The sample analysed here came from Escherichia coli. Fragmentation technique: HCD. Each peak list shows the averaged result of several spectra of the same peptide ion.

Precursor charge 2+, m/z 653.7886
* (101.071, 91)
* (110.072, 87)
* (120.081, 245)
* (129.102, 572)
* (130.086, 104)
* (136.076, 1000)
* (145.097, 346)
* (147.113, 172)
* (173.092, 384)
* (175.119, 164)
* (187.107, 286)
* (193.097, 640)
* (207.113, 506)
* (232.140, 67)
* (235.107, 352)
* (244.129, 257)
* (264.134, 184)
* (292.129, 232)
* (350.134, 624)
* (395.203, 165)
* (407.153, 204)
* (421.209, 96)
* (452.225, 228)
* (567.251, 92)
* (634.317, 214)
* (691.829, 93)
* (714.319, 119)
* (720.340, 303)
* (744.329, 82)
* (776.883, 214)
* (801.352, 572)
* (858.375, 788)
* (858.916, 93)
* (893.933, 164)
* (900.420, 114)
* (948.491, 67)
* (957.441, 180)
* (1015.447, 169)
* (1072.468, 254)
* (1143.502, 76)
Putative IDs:
- YADVGSFDY[Carbamidomethyl]GR	near certain
PTMs: carbamidomethylation on Y9
Molecular formula: C58H79N15O20
Matched intensity: 56%
Ions assigned:
- 120.081: Imm-F
- 136.076: Imm-Y
- 175.119: y1
- 207.113: a2
- 232.140: y2
- 235.107: b2
- 244.129: VGS internal
- 292.129: GSF internal
- 350.134: b3
- 407.153: GSFD internal
- 452.225: y3
- 567.251: y4
- 714.319: y5
- 801.352: y6
- 858.375: y7
- 957.441: y8
- 1072.468: y9
- 1143.502: y10